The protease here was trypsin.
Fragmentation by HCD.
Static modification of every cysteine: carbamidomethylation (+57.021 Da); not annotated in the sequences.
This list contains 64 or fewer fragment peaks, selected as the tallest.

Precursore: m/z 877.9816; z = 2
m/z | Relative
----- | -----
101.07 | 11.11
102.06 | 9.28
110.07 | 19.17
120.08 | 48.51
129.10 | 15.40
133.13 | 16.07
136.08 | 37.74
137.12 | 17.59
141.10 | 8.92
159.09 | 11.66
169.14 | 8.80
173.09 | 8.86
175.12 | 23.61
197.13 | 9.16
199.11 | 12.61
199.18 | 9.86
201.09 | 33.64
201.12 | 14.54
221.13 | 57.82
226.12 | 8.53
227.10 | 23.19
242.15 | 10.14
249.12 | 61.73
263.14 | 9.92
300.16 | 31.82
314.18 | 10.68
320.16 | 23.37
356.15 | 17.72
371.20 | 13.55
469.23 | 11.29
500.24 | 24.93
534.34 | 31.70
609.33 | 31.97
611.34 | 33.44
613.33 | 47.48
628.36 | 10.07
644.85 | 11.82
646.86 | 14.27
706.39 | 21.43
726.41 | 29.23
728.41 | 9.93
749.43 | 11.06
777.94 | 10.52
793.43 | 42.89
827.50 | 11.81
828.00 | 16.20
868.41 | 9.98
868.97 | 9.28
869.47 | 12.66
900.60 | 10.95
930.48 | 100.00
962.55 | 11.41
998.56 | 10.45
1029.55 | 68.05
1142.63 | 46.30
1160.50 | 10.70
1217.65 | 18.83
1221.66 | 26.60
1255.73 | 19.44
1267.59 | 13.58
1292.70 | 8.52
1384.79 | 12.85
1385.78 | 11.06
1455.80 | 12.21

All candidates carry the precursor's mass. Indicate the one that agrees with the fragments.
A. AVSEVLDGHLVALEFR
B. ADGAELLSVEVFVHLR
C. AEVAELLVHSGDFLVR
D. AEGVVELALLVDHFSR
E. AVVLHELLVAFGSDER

C fits best. Tally of matched b and y ions: 1 for A, 1 for B, 18 for C, 4 for D and 2 for E.

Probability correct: 0.99
Matched peaks: 102.06 -> Imm-E; 110.07 -> Imm-H; 120.08 -> Imm-F; 173.09 -> a_2+; 175.12 -> y_1+; 201.09 -> b_2+; 300.16 -> b_3+; 371.20 -> b_4+; 500.24 -> b_5+; 534.34 -> y_4+; 613.33 -> b_6+; 706.39 -> y_6+; 726.41 -> b_7+; 728.41 -> y_13++; 777.94 -> y_14++; 793.43 -> y_7+; 868.97 -> prec-H2O++; 869.47 -> prec-NH3++; 930.48 -> y_8+; 962.55 -> b_9+; 1029.55 -> y_9+; 1142.63 -> y_10+; 1255.73 -> y_11+; 1455.80 -> y_13+